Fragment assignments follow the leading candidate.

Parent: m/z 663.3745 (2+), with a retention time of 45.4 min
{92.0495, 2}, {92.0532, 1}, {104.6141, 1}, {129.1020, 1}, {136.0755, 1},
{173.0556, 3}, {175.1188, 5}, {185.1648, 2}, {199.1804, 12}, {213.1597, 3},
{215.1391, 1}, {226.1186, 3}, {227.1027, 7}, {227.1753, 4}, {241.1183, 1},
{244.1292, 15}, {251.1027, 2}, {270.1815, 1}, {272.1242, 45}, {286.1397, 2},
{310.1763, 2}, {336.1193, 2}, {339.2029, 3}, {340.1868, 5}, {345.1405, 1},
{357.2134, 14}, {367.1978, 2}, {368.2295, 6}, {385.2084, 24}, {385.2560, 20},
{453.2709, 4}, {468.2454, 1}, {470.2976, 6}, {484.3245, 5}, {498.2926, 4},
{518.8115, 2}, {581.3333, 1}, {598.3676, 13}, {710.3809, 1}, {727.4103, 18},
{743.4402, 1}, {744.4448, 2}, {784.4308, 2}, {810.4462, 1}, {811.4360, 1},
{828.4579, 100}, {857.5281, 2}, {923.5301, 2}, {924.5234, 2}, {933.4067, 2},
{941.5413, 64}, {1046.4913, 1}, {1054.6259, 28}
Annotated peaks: 173.0556 [b2], 175.1188 [y1], 185.1648 [internal VL-CO], 199.1804 [internal LI-CO], 213.1597 [internal VL], 215.1391 [internal IT], 227.1753 [internal LI], 244.1292 [a3], 270.1815 [internal GVL], 272.1242 [b3], 345.1405 [internal TEN], 357.2134 [a4], 367.1978 [b4-H2O], 368.2295 [y3-NH3], 385.2084 [b4], 385.2560 [y3], 470.2976 [a5], 484.3245 [y4], 498.2926 [b5], 518.8115 [y9-H2O++], 581.3333 [b6-H2O], 598.3676 [y5], 727.4103 [y6], 810.4462 [y7-H2O], 811.4360 [y7-NH3], 828.4579 [y7], 923.5301 [y8-H2O], 924.5234 [y8-NH3], 941.5413 [y8], 1054.6259 [y9]
Peptide call: DGVLITENVPIR 0.99
Elemental formula: C58H100N16O19
Share of listed intensity explained: 89%
Backbone bonds with an ion: 9 of 11
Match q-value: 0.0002
Neutral mass: 1324.734 Da
Order not fixed by the main ion series: D1-G2, P10-I11

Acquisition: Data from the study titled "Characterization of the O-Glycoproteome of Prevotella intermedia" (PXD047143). The biological material was derived from Prevotella intermedia ATCC 25611 = DSM 20706. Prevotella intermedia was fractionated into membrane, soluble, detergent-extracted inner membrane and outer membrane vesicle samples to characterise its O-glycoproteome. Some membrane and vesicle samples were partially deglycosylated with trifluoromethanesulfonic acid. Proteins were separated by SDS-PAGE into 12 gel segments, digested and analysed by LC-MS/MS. Sample details: strain: ATCC 25611. The protease used was trypsin. The mass spectrometer used was Orbitrap Fusion Lumos, with HCD as the fragmentation method.